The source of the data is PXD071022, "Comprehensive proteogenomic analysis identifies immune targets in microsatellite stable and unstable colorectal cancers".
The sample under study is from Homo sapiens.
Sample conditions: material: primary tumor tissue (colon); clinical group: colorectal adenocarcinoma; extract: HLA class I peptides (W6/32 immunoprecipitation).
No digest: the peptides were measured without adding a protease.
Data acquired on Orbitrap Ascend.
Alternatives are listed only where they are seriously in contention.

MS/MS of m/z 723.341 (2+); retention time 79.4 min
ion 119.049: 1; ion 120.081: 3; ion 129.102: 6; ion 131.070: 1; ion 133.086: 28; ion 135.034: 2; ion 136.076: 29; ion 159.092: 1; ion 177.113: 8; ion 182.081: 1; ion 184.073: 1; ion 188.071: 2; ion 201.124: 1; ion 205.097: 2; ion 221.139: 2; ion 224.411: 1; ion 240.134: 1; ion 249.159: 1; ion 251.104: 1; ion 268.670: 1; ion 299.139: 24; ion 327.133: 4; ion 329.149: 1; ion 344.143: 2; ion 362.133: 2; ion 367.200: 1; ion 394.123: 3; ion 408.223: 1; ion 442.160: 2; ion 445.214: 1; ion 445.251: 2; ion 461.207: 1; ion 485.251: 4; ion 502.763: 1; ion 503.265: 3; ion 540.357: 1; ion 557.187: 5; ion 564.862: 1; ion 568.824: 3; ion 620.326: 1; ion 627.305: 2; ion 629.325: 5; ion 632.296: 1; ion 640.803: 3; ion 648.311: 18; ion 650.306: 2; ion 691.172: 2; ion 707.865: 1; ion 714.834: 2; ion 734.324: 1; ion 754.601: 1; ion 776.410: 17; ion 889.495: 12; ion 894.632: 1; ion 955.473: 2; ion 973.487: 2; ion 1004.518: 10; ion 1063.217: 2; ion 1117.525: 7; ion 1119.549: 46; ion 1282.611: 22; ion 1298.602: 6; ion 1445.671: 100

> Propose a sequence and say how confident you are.
YYDDLKYRYF
Posterior probability: 0.99

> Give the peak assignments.
120.081 is Imm-F | 136.076 is Imm-Y | 299.139 is a2 | 327.133 is b2 | 329.149 is y2 | 344.143 is DDL internal | 394.123 is YDD internal | 442.160 is b3 | 445.251 is y6++ | 485.251 is y3 | 502.763 is y7++ | 557.187 is b4 | 640.803 is b9++ | 648.311 is y4 | 714.834 is p-NH3++ | 776.410 is y5 | 889.495 is y6 | 1004.518 is y7 | 1117.525 is b8 | 1119.549 is y8 | 1282.611 is y9 | 1445.671 is p